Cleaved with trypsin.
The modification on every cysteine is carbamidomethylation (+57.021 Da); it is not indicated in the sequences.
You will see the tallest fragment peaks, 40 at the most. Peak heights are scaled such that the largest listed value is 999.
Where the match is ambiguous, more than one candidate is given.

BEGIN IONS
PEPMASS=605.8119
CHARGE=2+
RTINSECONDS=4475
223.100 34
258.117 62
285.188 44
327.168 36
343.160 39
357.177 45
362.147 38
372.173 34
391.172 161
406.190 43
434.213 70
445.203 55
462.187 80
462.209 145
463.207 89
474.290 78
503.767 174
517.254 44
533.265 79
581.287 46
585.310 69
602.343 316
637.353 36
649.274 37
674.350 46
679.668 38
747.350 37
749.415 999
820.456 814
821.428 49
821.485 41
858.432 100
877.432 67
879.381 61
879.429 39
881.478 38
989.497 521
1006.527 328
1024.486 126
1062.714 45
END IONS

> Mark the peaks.
474.290 -> y4+ | 602.343 -> y5+ | 749.415 -> y6+ | 820.456 -> y7+ | 1006.527 -> y8+ | 503.767 -> y8++ | 391.172 -> b3+ | 462.209 -> b4+ | 585.310 -> y5-NH3+ | 989.497 -> y8-NH3+ | 434.213 -> a4+ | 343.160 -> int. QDV

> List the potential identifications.
GFWAFQDVLK - secure, 99%